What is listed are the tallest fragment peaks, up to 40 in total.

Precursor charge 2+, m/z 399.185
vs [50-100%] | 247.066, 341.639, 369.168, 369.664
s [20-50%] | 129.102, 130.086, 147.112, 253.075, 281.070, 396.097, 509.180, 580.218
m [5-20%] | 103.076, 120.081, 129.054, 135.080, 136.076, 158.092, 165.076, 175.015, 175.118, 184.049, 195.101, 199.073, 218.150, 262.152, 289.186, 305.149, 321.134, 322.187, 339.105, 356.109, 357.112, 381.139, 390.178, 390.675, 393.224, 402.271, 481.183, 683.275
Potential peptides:
1) C(+39.99)HDLAAK	more likely than not
Observed mass: 796.355 Da
Fragment matches: 129.102 = y1-H2O+ | 130.086 = y1-NH3+ | 147.112 = y1+ | 218.150 = y2+ | 253.075 = a2+ | 281.070 = b2+ | 289.186 = y3+ | 390.178 = parent-H2O++ | 396.097 = b3+ | 402.271 = y4+ | 481.183 = a4+ | 509.180 = b4+ | 580.218 = b5+

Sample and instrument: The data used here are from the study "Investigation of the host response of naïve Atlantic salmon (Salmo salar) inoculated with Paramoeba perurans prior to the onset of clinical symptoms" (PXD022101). The sample material stems from Salmo salar. Conditions of this sample: material: blood serum. The sample was digested using trypsin. Fragmentation was carried out by HCD, with Q Exactive as the instrument.